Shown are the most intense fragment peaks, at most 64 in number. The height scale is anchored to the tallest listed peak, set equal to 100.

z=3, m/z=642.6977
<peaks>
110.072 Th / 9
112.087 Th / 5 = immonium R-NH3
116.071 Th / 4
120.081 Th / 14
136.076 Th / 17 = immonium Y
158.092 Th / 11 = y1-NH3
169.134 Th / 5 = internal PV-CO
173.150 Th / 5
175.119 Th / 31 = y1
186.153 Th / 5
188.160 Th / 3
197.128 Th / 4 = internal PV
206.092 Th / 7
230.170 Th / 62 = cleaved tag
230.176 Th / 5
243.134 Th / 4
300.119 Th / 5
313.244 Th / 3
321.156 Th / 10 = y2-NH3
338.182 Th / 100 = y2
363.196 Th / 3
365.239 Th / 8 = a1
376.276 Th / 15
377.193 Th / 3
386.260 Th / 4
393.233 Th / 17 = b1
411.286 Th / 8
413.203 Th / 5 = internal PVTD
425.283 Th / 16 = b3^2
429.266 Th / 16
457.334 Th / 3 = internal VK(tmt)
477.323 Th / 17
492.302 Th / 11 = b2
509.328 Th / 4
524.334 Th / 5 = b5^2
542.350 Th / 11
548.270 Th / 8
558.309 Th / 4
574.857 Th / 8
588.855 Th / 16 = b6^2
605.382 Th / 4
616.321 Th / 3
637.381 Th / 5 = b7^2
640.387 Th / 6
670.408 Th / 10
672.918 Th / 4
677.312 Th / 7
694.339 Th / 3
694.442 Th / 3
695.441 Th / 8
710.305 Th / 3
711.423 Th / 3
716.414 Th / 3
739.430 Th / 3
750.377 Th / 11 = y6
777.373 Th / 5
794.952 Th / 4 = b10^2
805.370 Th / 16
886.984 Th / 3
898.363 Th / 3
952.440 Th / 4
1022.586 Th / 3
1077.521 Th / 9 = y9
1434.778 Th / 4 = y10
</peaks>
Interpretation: (tmt)-YVK(tmt)PTEPVTDYR
How sure: high
Explained intensity: 58% | Backbone bonds with an ion: 8 of 11 | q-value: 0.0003 | Neutral mass: 1925.071 Da
Probable co-eluting peptide: (tmt)-AGALQC(cam)SPSDAYTK(tmt)/3 at m/z 643.01, with 376.276: y1, 429.266: b3, 477.323: y2, 542.350: b4, 640.387: y3, 670.408: b5, 711.423: y4

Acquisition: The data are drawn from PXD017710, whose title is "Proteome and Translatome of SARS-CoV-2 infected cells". The sample was sourced from Homo sapiens. Recorded for this sample: run type: fraction series; material: cells; fraction: 4. Proteolytic enzyme: trypsin. Measured on Q Exactive HF (HCD).